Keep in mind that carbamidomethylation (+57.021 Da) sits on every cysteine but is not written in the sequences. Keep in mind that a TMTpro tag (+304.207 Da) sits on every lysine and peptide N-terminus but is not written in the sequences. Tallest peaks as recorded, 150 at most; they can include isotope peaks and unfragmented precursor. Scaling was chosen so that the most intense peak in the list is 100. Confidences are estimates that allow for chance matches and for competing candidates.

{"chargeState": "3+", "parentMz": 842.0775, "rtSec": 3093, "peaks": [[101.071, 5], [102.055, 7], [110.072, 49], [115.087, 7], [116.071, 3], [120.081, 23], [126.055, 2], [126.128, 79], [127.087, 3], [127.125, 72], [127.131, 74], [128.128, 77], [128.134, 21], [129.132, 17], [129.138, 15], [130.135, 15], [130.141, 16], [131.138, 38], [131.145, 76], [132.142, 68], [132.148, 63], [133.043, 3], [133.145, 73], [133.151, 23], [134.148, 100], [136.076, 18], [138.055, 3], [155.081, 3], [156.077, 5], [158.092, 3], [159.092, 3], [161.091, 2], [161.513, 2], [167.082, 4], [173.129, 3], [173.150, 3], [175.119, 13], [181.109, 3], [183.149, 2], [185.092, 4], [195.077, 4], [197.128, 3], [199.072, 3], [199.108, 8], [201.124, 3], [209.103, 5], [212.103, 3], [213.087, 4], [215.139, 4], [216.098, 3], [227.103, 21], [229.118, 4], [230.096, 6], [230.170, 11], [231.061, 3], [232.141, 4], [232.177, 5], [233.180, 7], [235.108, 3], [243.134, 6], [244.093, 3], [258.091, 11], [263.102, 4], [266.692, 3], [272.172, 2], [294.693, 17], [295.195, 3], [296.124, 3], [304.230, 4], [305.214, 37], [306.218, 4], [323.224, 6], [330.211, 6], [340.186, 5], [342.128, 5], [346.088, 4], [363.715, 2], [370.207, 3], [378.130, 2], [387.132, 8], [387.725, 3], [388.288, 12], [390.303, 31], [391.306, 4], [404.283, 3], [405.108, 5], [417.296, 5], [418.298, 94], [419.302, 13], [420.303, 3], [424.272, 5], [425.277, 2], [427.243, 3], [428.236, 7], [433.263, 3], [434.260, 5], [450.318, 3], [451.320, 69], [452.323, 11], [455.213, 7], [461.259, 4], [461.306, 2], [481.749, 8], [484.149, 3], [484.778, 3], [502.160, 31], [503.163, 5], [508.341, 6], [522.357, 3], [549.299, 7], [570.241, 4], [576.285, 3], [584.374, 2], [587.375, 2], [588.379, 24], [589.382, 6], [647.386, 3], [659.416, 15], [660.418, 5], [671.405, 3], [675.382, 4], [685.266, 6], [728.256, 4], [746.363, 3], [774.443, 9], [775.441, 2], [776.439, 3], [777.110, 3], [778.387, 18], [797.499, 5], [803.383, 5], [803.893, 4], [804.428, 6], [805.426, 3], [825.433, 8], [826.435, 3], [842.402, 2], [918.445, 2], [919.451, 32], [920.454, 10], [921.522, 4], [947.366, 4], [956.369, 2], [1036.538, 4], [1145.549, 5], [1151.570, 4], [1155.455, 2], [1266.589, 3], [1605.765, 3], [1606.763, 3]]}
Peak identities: 451.320 y1 | 588.379 y2 | 294.693 y2^2 | 659.416 y3 | 330.211 y3^2 | 774.443 y4 | 387.725 y4^2 | 461.259 y5^2 | 1036.538 y6 | 1151.570 y7 | 576.285 y7^2 | 1266.589 y8 | 1605.765 y11 | 803.383 y11^2 | 418.298 b1 | 675.382 b3 | 804.428 b4 | 919.451 b5 | 1145.549 b7 | 390.303 a1 | 647.386 a3 | 181.109 internal AH-CO | 185.092 internal DP-CO | 199.108 internal PE-CO | 201.124 internal LD-CO | 209.103 internal AH | 213.087 internal DP | 215.139 internal EL-CO | 227.103 internal PE | 229.118 internal LD | 230.096 internal PC-CO | 231.061 internal DD | 235.108 internal DF-CO | 243.134 internal EL | 258.091 internal PC | 263.102 internal DF | 340.186 internal PEL | 342.128 internal EDP | 346.088 internal DDD | 378.130 internal DDF | 387.132 internal PCE | 405.108 internal CED | 455.213 internal DPEL | 502.160 internal PCED | 570.241 internal PELDD | 685.266 internal PELDDD | 728.256 internal PCEDPE | 102.055 E immonium | 110.072 H immonium | 120.081 F immonium | 133.043 C(cam) immonium | 305.214 cleaved tag | 126.128 reporter ion | 127.125 reporter ion | 127.131 reporter ion | 128.128 reporter ion | 128.134 reporter ion | 129.132 reporter ion | 129.138 reporter ion | 130.135 reporter ion | 130.141 reporter ion | 131.138 reporter ion | 131.145 reporter ion | 132.142 reporter ion | 132.148 reporter ion | 133.145 reporter ion | 133.151 reporter ion | 134.148 reporter ion | 295.195 y2^2 iso1 | 306.218 cleaved tag iso1 | 391.306 a1 iso1 | 419.302 b1 iso1 | 420.303 b1 iso2 | 452.323 y1 iso1 | 503.163 internal PCED iso1 | 589.382 y2 iso1 | 660.418 y3 iso1 | 775.441 y4 iso1 | 805.426 b4 iso1 | 920.454 b5 iso1 | 1606.763 y11 iso1
Interpretation: LPCEDPELDDDFDAHK - 99%
Molecular formula: C97[13C]14H168N22[15N]4O38S | Cleavages seen: 13 of 15 | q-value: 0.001 | Source protein: Histone-lysine N-methyltransferase 2D (KMT2D, O14686) | Residues: 2986-3001 | Residues whose order the peaks leave open: P2-C3, P6-E7

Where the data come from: Derived from Homo sapiens. Conditions of this sample: strain: HEK293; material: cells; fraction: 2. The sample was digested using trypsin. Spectra were acquired by HCD fragmentation; the instrument was Q Exactive.